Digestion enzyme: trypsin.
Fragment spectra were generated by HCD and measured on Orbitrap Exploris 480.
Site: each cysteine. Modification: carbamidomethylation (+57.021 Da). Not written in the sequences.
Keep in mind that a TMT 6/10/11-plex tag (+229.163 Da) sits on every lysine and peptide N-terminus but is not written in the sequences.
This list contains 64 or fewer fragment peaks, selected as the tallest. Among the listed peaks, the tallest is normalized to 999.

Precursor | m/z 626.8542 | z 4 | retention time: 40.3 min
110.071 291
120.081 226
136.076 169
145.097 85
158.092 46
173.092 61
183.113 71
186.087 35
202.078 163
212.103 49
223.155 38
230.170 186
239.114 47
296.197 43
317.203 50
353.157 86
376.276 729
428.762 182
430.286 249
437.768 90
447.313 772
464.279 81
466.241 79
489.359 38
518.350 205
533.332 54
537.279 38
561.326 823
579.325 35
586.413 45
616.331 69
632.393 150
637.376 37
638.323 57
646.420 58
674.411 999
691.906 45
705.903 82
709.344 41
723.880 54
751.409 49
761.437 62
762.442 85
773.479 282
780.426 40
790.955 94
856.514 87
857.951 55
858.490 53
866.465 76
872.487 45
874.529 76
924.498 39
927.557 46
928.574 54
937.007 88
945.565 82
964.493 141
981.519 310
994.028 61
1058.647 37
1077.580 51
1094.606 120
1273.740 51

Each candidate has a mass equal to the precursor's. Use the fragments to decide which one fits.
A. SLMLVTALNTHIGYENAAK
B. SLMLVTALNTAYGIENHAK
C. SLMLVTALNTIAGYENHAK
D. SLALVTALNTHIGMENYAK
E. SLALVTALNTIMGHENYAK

Which one? A, SLMLVTALNTHIGYENAAK.

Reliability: very strong
Fragment annotation: y1 (376.276), y2 (447.313), y3 (518.350), y4 (632.393), y5 (761.437), y6 (924.498), y7 (981.519), y8 (1094.606), y9^2 (616.331), y11^2 (723.880), y12^2 (780.426), y14^2 (866.465), b1 (317.203), b2 (430.286), b3 (561.326), b4 (674.411), b5 (773.479), b6 (874.529), b7 (945.565), b8 (1058.647), b10 (1273.740), b11^2 (705.903), b12^2 (762.442), b13^2 (790.955), b14^2 (872.487), b15^2 (937.007), b16^2 (994.028), y7-17 (964.493), y8-17 (1077.580), y14-17^2 (857.951), b6-18 (856.514), b7-18 (927.557), a3 (533.332), a4 (646.420), int(TA-28) (145.097), int(NA-28) (158.092), int(TA) (173.092), int(NA) (186.087), int(TH) (239.114), int(NTH) (353.157), int(LNTH) (466.241), imm. H (110.071), imm. Y (136.076), whole tag (230.170)